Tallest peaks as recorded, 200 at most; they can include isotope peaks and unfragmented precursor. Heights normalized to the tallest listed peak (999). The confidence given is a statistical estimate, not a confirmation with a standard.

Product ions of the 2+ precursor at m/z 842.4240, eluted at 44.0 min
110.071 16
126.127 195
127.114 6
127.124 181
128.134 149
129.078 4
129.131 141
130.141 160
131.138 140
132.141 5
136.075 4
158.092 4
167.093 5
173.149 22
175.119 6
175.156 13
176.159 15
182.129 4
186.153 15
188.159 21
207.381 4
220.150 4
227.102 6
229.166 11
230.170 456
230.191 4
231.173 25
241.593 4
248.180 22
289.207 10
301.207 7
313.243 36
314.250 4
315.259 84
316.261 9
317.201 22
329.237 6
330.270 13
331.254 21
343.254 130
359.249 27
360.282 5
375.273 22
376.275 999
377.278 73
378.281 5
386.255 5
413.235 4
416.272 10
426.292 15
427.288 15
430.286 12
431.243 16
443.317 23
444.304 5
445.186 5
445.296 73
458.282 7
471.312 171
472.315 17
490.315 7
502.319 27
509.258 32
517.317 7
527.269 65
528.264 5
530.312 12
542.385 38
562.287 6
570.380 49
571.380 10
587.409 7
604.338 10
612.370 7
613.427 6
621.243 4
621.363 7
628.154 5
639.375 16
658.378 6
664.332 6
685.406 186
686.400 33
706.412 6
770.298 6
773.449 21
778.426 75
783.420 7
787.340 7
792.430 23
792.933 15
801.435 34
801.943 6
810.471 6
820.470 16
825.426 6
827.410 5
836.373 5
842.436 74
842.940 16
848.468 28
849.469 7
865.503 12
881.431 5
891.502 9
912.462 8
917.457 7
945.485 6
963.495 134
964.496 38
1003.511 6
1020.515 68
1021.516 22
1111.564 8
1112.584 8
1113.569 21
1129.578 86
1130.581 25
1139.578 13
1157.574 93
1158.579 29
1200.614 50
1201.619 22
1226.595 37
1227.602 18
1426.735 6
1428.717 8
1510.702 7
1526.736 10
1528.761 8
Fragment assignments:
mz,ion
376.275,y1 +K(+229.16)
527.269,y2 +C(+47.98)
664.332,y3 +H
836.373,y5 +DG
343.254,b1 +(+229.16)-I
471.312,b2 +Q
570.380,b3 +V
685.406,b4 +D
848.468,b5 +Y
963.495,b6 +D
1020.515,b7 +G
1157.574,b8 +H
359.249,y1-NH3
509.258,y2-H2O
945.485,b6-H2O
315.259,a1
443.317,a2
542.385,a3
820.470,a5
1129.578,a8
110.071,imm. H
136.075,imm. Y
230.170,cleaved tag
126.127,tag reporter
127.124,tag reporter
128.134,tag reporter
129.131,tag reporter
130.141,tag reporter
131.138,tag reporter
132.141,tag reporter isotope
231.173,cleaved tag isotope
316.261,a1 isotope
377.278,y1 isotope
378.281,y1 2nd isotope
472.315,b2 isotope
571.380,b3 isotope
849.469,b5 isotope
964.496,b6 isotope
1021.516,b7 isotope
1130.581,a8 isotope
1158.579,b8 isotope
Putative peptide: (+229.16)-IQVDYDGHC(+47.98)K(+229.16)
Confidence: high, 90%
Alternative assignments: -
Modifications: a TMT 6/10/11-plex tag on the N-terminus, trioxidation on C9 and a TMT 6/10/11-plex tag on K10
Calculated monoisotopic mass: 1682.8340 Da
Bonds covered: 9 of 9
Precursor neutral mass: 1682.833 Da
Residues the ladder does not order: none

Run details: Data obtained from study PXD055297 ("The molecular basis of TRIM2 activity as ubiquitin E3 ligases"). The study's record names Homo sapiens and Mus musculus. The sample was digested using trypsin. The fragments were produced by HCD.